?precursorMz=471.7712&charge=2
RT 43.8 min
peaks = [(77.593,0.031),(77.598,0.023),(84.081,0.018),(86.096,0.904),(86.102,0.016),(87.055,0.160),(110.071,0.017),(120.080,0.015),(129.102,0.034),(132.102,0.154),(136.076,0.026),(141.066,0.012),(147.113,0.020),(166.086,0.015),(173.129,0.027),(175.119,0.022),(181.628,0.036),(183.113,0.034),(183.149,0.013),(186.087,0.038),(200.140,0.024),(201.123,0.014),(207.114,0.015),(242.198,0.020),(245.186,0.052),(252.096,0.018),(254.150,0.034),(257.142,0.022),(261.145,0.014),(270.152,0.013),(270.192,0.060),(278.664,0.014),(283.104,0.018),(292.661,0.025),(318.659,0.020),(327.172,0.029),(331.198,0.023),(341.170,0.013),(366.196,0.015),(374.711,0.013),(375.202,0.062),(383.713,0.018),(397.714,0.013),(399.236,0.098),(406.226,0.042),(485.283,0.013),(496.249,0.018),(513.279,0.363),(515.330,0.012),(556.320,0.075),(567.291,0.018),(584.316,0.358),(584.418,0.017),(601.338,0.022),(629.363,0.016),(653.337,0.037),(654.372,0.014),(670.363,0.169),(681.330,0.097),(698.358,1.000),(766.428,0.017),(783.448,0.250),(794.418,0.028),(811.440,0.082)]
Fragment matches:
immonium L/I: 86.096
immonium N: 87.055
y1: 132.102
NA internal: 186.087
a2: 242.198
y2: 245.186
b4^2: 257.142
b2: 270.192
b5^2: 292.661
b6-17^2: 341.170
b7-17^2: 397.714
b3: 399.236
b7^2: 406.226
a4: 485.283
b4-17: 496.249
b4: 513.279
a5: 556.320
b5-17: 567.291
b5: 584.316
a6: 670.363
b6-17: 681.330
b6: 698.358
a7: 783.448
b7-17: 794.418
b7: 811.440
Proposed peptides:
1. RIENANIL: 0.99
Molecular formula: C40H71N13O13 | Monoisotopic mass: 941.5294 Da | Precursor mass error: -1.7 ppm | Explained intensity: 83% | Cleavages seen: 6 of 7 | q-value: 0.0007 | Organism: Arabidopsis thaliana | Measured neutral mass: 941.528 Da

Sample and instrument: Taxon: Arabidopsis thaliana. The study asks how light and the E3 ligase COP1 control intron retention and nuclear detainment of intron-retained transcripts through the spliceosome during Arabidopsis seedling photomorphogenesis. For this proteomics part, tagged dominant cop1-6 suppressor proteins (DCS1–DCS6) were immunoprecipitated from overexpression lines, and co-purified proteins were identified to define the DCS interactomes and their links to the spliceosome. The sample: genotype: DCS2 overexpression (YFP tag); treatment: immunoprecipitation bait DCS2 (YFP tag). The digest was prepared with trypsin. Instrument: Orbitrap Fusion, HCD.